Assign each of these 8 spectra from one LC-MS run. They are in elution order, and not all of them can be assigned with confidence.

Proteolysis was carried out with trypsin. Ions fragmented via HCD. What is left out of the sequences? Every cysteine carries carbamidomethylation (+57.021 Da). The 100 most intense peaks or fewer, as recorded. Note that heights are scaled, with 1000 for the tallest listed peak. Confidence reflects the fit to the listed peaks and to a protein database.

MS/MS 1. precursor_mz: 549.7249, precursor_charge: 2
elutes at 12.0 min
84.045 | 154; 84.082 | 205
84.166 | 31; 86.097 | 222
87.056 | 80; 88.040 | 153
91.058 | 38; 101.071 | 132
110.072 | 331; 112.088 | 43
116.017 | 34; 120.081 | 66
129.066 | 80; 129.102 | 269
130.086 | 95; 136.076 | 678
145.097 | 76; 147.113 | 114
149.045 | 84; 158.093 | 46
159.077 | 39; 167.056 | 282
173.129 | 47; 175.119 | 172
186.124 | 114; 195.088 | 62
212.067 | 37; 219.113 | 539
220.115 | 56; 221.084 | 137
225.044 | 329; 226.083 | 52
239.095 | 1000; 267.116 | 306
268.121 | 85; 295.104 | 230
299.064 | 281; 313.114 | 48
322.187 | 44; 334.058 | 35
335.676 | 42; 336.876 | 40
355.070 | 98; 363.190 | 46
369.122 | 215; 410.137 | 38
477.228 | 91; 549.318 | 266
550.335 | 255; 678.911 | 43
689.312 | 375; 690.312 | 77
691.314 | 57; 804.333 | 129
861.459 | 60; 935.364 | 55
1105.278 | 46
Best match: YMDPDNSEK - 0.95
Assigned peaks:
- 136.076: Y immonium
- 689.312: y6
- 267.116: a2
- 129.102: y1-H2O
- 84.082: K-NH3 immonium
- 84.045: E-H2O immonium
- 88.040: D immonium
- 804.333: y7
- 147.113: y1
- 130.086: y1-NH3
- 477.228: y4
- 268.121: a2 13C
- 87.056: N immonium
- 690.312: y6 13C
- 691.314: y6 13C2
- 935.364: y8
- 363.190: y3
- 410.137: b3

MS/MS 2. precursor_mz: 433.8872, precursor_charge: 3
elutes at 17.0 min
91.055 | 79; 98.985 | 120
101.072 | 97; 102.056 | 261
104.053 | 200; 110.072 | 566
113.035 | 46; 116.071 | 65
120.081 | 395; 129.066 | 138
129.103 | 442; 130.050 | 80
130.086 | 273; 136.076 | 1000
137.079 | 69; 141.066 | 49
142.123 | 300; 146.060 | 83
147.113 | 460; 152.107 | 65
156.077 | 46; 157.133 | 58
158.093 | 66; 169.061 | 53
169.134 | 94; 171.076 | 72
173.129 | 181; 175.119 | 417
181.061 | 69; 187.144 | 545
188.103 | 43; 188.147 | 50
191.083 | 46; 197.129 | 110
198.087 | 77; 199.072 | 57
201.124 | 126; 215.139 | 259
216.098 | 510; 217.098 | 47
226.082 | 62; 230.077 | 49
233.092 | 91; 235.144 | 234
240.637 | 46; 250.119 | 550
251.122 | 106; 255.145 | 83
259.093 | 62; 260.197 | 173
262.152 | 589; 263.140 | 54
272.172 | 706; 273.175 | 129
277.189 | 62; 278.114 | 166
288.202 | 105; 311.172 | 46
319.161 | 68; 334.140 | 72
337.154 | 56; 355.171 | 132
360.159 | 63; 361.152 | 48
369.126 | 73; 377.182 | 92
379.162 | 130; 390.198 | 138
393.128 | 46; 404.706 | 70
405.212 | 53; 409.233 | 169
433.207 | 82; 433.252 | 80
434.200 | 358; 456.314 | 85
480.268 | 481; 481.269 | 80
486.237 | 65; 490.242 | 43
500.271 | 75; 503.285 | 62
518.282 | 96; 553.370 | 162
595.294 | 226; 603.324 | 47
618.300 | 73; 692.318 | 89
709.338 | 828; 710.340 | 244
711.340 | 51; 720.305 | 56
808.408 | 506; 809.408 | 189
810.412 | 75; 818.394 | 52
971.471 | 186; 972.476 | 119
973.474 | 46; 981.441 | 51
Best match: ITNYVNDAHPR - 0.99
Assigned peaks:
- 136.076: Y immonium
- 709.338: y6
- 272.172: y2
- 110.072: H immonium
- 250.119: int NY-CO
- 187.144: a2
- 216.098: int TN
- 808.408: y7
- 480.268: y4
- 175.119: y1
- 215.139: b2
- 710.340: y6 13C
- 235.144: int YV-CO
- 595.294: y5
- 809.408: y7 13C
- 971.471: y8
- 409.233: y3
- 278.114: int NY
- 355.171: y6^2
- 379.162: int TNY
- 273.175: y2 13C
- 972.476: y8 13C
- 197.129: b2-H2O
- 251.122: int NY-CO 13C
- 377.182: int NYV
- 692.318: y6-NH3
- 255.145: y2-NH3
- 481.269: y4 13C
- 198.087: int TN-H2O
- 810.412: y7 13C2
- 404.706: y7^2
- 137.079: Y immonium 13C
- 158.093: y1-NH3
- 486.237: y8^2
- 263.140: int YV
- 711.340: y6 13C2
- 188.147: a2 13C
- 230.077: int ND
- 361.152: int TNY-H2O
- 311.172: b3-H2O
- 240.637: y4^2
- 973.474: y8 13C2
- 188.103: int TN-CO

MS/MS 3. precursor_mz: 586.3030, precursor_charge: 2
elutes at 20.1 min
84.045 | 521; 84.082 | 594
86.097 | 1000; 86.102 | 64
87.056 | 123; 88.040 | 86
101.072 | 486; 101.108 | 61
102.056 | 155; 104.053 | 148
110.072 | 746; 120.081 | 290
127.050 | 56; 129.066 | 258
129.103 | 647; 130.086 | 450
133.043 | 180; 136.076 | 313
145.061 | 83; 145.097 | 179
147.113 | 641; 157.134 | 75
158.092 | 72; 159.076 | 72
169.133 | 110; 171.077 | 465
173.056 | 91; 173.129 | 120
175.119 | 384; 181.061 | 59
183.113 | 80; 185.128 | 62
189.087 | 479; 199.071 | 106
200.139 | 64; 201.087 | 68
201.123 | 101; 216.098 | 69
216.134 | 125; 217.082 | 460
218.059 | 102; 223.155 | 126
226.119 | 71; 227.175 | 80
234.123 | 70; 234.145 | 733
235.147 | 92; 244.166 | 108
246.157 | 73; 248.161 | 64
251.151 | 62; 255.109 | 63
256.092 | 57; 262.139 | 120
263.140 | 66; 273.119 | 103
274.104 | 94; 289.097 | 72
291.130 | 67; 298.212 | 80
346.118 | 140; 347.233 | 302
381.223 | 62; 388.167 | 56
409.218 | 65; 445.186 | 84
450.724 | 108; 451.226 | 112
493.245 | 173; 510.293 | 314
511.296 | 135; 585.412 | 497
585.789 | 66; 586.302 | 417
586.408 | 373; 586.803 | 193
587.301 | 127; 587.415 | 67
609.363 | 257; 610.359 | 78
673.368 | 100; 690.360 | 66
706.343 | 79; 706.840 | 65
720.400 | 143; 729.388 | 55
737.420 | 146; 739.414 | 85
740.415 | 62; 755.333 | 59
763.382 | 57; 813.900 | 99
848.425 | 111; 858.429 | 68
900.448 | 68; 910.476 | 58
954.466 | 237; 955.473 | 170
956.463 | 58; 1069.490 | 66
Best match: TGLHETASIDK - 0.60
Assigned peaks:
- 86.097: L/I immonium
- 110.072: H immonium
- 129.103: y1-H2O
- 147.113: y1
- 84.082: K-NH3 immonium
- 84.045: E-H2O immonium
- 130.086: y1-NH3
- 586.302: precursor^2
- 586.803: precursor^2 13C
- 102.056: E immonium
- 587.301: precursor^2 13C2
- 262.139: y2
- 451.226: y8^2 13C
- 450.724: y8^2
- 244.166: a3
- 88.040: D immonium
- 159.076: b2
- 900.448: y8
- 409.218: b4
- 381.223: a4
- 101.108: K immonium
- 763.382: y7

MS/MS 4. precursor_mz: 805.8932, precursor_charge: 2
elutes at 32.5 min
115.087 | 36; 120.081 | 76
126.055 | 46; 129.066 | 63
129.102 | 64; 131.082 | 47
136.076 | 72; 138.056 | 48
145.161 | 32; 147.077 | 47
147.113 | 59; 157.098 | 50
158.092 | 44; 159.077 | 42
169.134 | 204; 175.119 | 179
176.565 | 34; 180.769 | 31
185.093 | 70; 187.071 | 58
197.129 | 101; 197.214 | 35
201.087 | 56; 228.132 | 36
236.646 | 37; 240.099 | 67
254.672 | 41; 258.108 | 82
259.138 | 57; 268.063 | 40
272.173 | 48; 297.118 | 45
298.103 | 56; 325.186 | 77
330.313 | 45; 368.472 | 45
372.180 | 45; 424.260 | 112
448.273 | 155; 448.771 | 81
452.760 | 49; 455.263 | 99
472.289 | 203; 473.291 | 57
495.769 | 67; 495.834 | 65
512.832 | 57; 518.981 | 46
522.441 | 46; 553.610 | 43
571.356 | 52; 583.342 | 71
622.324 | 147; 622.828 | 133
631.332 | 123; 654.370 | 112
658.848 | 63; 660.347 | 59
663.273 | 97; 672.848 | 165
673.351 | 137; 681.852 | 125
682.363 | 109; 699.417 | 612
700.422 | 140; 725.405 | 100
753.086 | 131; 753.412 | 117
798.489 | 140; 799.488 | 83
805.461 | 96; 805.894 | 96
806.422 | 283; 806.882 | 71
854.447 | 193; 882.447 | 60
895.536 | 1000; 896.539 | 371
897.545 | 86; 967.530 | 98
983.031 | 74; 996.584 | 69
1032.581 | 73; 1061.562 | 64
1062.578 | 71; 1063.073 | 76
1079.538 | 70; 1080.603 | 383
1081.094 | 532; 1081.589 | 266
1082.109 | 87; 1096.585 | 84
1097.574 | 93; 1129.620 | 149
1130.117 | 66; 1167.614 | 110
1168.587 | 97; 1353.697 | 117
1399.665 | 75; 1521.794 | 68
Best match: EQGEAELEAAHTVAR - 0.99
Assigned peaks:
- 854.447: y8
- 175.119: y1
- 1353.697: y13
- 654.370: y6
- 1167.614: y11
- 725.405: y7
- 967.530: y9
- 805.894: precursor^2
- 1096.585: y10
- 258.108: b2
- 583.342: y5
- 1079.538: y10-NH3
- 240.099: b2-H2O
- 298.103: b3-NH3
- 297.118: b3-H2O
- 158.092: y1-NH3

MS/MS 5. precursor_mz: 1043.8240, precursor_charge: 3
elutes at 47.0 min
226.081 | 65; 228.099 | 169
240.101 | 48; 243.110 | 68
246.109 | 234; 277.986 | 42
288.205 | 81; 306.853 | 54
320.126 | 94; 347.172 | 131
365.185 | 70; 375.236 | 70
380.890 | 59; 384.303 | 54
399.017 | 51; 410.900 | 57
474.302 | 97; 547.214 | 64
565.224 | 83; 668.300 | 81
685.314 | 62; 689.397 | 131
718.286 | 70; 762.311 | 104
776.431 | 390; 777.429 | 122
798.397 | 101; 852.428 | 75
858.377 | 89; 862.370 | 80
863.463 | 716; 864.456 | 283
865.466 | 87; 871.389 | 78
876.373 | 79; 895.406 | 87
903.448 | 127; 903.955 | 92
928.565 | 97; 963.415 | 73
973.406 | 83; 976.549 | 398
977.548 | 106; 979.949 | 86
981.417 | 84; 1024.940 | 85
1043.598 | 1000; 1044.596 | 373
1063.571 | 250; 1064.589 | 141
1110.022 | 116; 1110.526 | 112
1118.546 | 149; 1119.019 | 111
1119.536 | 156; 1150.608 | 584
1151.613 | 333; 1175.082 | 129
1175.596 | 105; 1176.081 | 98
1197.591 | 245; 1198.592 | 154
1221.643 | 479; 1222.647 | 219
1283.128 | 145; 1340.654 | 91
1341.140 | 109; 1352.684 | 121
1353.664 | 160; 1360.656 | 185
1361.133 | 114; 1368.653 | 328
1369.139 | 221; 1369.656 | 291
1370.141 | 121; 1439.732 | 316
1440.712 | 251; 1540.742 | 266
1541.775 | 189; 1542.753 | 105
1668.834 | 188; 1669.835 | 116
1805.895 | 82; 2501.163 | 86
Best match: TGSFGDNTLNNTTHQTSMASSLSSTNVSLR as its M+1 isotope - 0.95
Assigned peaks:
- 863.463: y8
- 1150.608: y11
- 1221.643: y12
- 976.549: y9
- 776.431: y7
- 1151.613: y11 13C
- 1368.653: y26^2
- 1439.732: y14
- 1063.571: y10
- 246.109: b3
- 1222.647: y12 13C
- 1668.834: y16
- 228.099: b3-H2O
- 1118.546: y21^2
- 689.397: y6
- 1175.082: y22^2
- 903.448: y17^2
- 777.429: y7 13C
- 1352.684: y13
- 1669.835: y16 13C
- 1110.022: y21-NH3^2
- 1110.526: y21-NH3^2 13C
- 977.548: y9 13C
- 762.311: b8-H2O
- 474.302: y4
- 320.126: int FGD
- 903.955: y17^2 13C
- 1024.940: b20-NH3^2
- 981.417: b19-NH3^2
- 565.224: b6
- 1805.895: y17
- 288.205: y2
- 876.373: b9-NH3
- 375.236: y3
- 547.214: b6-H2O

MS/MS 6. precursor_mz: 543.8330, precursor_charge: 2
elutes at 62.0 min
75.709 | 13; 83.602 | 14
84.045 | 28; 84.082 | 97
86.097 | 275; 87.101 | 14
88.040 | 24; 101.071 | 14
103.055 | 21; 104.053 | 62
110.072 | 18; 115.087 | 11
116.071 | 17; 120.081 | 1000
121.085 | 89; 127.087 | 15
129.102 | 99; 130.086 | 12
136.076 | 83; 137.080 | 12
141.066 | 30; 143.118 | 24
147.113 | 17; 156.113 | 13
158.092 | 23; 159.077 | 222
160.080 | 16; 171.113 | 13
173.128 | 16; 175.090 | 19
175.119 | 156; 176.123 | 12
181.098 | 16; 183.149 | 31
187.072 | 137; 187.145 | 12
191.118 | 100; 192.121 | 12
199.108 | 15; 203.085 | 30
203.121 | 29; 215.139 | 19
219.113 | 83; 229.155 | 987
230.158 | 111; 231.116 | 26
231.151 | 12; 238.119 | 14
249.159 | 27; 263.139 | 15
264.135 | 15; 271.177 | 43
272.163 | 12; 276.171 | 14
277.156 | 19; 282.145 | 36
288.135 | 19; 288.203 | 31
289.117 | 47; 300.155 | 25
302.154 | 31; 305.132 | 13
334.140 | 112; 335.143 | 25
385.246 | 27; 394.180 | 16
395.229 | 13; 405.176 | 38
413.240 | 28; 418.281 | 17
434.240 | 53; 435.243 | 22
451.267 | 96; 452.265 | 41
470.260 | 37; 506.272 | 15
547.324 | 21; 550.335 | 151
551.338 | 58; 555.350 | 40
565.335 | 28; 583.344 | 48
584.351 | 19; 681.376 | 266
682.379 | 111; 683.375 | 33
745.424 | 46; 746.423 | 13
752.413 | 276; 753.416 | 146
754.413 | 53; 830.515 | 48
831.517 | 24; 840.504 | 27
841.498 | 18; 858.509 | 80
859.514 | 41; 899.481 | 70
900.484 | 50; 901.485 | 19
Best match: not identified

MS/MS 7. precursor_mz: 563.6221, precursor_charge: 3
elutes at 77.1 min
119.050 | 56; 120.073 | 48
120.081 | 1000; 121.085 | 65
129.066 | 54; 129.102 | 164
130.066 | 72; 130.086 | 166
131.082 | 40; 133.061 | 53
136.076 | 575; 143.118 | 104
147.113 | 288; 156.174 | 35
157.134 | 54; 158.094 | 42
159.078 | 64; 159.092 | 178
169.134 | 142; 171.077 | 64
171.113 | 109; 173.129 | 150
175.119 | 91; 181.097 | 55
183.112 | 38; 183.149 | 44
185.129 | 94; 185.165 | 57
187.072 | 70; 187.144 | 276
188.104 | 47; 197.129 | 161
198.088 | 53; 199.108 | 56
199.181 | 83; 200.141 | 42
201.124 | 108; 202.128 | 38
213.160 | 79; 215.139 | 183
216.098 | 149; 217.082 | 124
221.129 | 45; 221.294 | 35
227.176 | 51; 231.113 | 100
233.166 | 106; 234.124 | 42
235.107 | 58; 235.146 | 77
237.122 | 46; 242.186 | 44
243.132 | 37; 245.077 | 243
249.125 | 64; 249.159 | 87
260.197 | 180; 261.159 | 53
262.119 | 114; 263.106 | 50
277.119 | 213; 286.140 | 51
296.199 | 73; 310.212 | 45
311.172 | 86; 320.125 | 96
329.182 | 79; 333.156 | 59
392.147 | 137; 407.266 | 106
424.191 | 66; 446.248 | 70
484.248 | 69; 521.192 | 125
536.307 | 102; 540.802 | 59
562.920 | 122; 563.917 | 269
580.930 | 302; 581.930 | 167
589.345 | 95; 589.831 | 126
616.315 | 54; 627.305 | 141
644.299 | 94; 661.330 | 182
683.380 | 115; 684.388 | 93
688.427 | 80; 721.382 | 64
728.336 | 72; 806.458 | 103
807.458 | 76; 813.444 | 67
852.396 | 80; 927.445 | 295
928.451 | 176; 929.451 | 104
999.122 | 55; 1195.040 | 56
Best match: NTLFNAVDEFEFIK as its M+2 isotope - 0.99
Assigned peaks:
- 120.081: F immonium
- 927.445: y7
- 147.113: y1
- 661.330: b6
- 260.197: y2
- 928.451: y7 13C
- 130.086: y1-NH3
- 129.102: y1-H2O
- 216.098: b2
- 392.147: int DEF
- 521.192: int DEFE
- 683.380: y5
- 407.266: y3
- 929.451: y7 13C2
- 536.307: y4
- 644.299: b6-NH3
- 684.388: y5 13C
- 311.172: b3-H2O
- 329.182: b3
- 121.085: F immonium 13C
- 333.156: int FNA
- 198.088: b2-H2O
- 286.140: int AVD
- 188.104: a2
- 242.186: y2-H2O

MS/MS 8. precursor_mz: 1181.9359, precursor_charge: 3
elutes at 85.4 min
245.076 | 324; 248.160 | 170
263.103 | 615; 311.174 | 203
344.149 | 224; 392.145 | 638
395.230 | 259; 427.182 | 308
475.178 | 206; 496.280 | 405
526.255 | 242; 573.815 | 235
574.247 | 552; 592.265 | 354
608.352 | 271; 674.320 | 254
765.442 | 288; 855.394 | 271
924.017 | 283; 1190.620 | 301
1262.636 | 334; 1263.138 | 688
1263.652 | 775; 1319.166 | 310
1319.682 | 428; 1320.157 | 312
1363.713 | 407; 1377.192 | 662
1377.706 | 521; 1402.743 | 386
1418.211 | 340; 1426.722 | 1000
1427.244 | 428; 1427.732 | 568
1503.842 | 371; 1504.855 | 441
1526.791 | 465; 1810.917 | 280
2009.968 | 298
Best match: FDEVTVVDIFNSN[Deamidated]DSENLSLIGRPDLGVTFTK as its M+1 isotope - 0.30; or FDEVTVVDIFN[Deamidated]SNDSENLSLIGRPDLGVTFTK as its M+1 isotope - 0.25; or FDEVTVVDIFNSNDSEN[Deamidated]LSLIGRPDLGVTFTK as its M+1 isotope - 0.25; or FDEVTVVDIFNSNDSENLSLIGRPDLGVTFTK as its M+2 isotope - 0.05
Assigned peaks, taking the likeliest candidate:
- 1426.722: y26^2
- 1263.138: y23^2
- 1377.192: y25^2
- 392.145: b3
- 263.103: b2
- 574.247: b5-H2O
- 1526.791: y28^2
- 1504.855: y14 13C
- 496.280: y4
- 1503.842: y14
- 592.265: b5
- 1418.211: y26-NH3^2
- 245.076: int DE
- 765.442: y7
- 395.230: y3
- 344.149: int DEV
- 248.160: y2